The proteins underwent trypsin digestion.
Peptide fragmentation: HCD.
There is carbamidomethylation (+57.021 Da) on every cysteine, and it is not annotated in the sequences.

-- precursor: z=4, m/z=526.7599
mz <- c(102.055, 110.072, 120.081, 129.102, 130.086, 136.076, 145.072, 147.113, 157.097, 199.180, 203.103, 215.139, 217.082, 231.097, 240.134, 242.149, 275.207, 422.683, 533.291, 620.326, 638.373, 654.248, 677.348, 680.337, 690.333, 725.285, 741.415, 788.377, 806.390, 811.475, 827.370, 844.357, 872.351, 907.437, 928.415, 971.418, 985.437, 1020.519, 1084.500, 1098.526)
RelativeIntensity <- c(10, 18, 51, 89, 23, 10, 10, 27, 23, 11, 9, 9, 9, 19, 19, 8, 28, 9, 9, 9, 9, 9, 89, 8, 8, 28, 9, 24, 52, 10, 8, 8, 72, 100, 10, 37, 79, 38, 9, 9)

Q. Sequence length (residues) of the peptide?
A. Peptide length = 20 residues.

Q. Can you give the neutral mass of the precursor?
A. Mass (neutral) 2103.010 Da, computed as (m/z − 1.00728) × 4.

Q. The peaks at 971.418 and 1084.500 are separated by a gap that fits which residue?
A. Spacing 113.082 -> leucine or isoleucine (L/I), residue mass 113.084.

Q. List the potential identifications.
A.
- VGGTDGHEAFLLTEGSEEKK, 99%

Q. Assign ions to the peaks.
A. 102.055 immonium E; 110.072 immonium H; 120.081 immonium F; 129.102 a2; 130.086 y1-NH3; 147.113 y1; 157.097 b2; 203.103 int. TE-CO; 215.139 int. LT; 217.082 int. TD; 231.097 int. TE; 275.207 y2; 533.291 y4; 620.326 y5; 677.348 y6; 788.377 y7-H2O; 806.390 y7; 907.437 y8; 971.418 b10; 1020.519 y9; 1084.500 b11

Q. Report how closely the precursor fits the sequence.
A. The calculated m/z is 526.7603, so the error is -0.7 ppm.

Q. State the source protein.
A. Mitofusin-2 (Mfn2, Q80U63), residues 136 to 155.